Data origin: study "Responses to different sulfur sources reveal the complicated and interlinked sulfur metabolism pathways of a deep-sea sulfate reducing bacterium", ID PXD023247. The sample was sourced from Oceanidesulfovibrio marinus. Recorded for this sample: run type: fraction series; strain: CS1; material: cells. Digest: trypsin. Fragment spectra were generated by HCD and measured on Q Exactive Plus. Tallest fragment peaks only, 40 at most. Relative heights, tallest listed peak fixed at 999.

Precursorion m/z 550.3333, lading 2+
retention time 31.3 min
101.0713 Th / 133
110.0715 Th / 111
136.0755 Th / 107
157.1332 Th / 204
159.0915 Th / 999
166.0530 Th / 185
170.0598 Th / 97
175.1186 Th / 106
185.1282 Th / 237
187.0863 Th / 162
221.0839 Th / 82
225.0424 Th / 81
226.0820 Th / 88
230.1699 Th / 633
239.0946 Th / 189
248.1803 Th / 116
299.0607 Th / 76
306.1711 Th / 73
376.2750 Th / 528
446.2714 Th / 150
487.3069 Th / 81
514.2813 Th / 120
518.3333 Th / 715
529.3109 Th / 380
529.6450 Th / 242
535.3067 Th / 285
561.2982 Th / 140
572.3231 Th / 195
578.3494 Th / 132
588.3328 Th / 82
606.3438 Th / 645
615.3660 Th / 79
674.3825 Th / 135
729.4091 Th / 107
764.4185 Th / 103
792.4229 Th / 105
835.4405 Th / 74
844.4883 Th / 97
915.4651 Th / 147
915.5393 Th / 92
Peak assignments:
m/z 175.1186: y1 +R
m/z 446.2714: y4 +GTI
m/z 561.2982: y5 +D
m/z 674.3825: y6 +I
m/z 844.4883: y8 +GL
m/z 185.1282: b2 +LA
m/z 157.1332: a2
Ranked matches: {"LAAGLIDGTIR": "fairly confident, 85%"}
Elemental formula: C48H86N14O15 | Calculated mass: 1098.6397 Da | Mass error: +11.2 ppm | Share of listed intensity explained: 13% | Bond coverage: 6 of 10 | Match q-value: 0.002 | Precursor neutral mass: 1098.652 Da | Stretches of unproven order: L1-A2, G4-L5, G8-I10